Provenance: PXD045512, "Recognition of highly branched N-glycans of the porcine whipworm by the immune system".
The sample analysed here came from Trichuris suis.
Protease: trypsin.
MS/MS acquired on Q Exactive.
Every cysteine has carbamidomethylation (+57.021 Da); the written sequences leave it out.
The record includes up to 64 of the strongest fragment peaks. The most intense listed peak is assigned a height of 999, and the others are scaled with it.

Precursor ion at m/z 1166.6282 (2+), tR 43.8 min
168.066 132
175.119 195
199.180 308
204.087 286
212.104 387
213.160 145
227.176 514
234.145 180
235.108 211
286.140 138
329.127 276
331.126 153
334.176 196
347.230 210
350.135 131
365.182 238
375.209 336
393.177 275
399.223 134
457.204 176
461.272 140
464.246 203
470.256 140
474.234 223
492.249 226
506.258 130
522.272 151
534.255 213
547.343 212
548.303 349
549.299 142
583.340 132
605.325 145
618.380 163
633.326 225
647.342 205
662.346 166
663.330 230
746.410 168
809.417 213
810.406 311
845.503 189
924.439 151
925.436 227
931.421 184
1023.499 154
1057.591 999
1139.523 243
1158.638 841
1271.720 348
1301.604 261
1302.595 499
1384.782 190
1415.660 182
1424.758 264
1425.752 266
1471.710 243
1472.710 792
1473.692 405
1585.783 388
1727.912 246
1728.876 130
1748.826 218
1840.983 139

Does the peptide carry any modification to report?
No modification to report.

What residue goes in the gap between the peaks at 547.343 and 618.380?
The peaks are 71.037 apart, matching alanine (A) with residue mass 71.037.

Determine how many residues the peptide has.
Residue count: 22.

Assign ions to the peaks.
234.15 y2 | 347.23 y3 | 547.34 y5 | 618.38 y6 | 845.50 y8 | 1057.59 y10 | 1158.64 y11 | 1271.72 y12 | 1384.78 y13 | 1727.91 y16 | 1840.98 y17 | 393.18 b4 | 492.25 b5 | 605.33 b6 | 212.10 b3-H2O | 474.23 b5-H2O | 931.42 b9-NH3 | 365.18 a4 | 334.18 int(AYV) | 457.20 int(INND)

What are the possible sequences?
GTAYVINNDLITPDNLASLLSK (99%)
Probably mixed in: ILVADAYLGIYDVDFNSNTVK/2 at m/z 1165.61, with 227.18 b2 | 461.27 y4 | 548.30 y5 | 583.34 b6 | 662.35 y6 | 746.41 b7 | 809.42 y7 | 924.44 y8 | 1301.60 y11 | 1471.71 y13